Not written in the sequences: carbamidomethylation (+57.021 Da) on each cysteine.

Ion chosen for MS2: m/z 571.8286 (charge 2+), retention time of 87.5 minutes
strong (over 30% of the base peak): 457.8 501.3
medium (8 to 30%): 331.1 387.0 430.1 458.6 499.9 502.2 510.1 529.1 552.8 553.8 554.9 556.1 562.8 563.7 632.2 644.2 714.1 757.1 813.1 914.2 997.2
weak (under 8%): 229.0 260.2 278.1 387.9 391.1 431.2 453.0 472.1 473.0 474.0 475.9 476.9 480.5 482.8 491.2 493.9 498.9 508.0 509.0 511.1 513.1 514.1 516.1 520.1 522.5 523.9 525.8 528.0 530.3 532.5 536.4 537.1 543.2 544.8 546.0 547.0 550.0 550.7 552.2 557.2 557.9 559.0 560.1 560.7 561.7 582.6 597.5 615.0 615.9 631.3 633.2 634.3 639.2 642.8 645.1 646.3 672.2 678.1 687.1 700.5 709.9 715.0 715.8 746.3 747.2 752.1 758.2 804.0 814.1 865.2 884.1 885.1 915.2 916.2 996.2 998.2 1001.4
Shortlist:
1) (+42.01)-VSPAIELLMK: 0.99
PTMs: acetylation on the N-terminus
Formula: C52H91N11O15S
Error: +0.8 ppm
Bonds covered: 5 of 9
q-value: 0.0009
Measured neutral mass: 1141.643 Da
Fragment annotation:
b2 229.0
y2-H2O 260.2
y2 278.1
y8++ 457.8
y9++ 501.3
b5 510.1
parent-H2O++ 562.8
b6 639.2

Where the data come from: Digestion protease: trypsin. The fragments were produced by CID. Fragment masses are of low resolution, good to about 0.5 m/z.